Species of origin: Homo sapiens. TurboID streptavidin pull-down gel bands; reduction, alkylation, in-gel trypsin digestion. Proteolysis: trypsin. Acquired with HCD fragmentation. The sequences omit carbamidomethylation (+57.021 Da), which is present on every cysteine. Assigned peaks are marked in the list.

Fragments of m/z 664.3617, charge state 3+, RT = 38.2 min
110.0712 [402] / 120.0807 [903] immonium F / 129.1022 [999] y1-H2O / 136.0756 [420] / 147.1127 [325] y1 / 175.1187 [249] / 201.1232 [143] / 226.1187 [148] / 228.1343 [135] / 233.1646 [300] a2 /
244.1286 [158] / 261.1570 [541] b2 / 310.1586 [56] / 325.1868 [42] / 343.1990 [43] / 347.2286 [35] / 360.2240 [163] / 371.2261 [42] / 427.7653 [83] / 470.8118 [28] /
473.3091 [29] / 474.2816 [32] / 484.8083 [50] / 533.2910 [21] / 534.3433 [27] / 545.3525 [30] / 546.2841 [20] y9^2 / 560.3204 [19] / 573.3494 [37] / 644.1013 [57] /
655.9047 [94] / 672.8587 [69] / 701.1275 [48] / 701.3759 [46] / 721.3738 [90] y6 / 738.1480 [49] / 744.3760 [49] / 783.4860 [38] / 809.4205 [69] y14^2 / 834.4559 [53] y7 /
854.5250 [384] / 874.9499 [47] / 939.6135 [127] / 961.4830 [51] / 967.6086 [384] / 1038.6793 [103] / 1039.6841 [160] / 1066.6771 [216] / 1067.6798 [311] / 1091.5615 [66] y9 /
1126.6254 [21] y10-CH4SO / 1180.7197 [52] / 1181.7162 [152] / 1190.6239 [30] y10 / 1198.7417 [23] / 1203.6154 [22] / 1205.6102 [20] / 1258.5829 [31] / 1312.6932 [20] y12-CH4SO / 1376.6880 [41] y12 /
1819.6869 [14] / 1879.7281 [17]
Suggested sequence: FLILQGEVEQIAMM(+15.99)KPK - weak or FLILQGEVEQIAM(+15.99)MKPK - weak
From protein: Structural maintenance of chromosomes protein 4 (SMC4, Q9NTJ3)
Protein's organism: Homo sapiens
Neutral mass: 1990.063 Da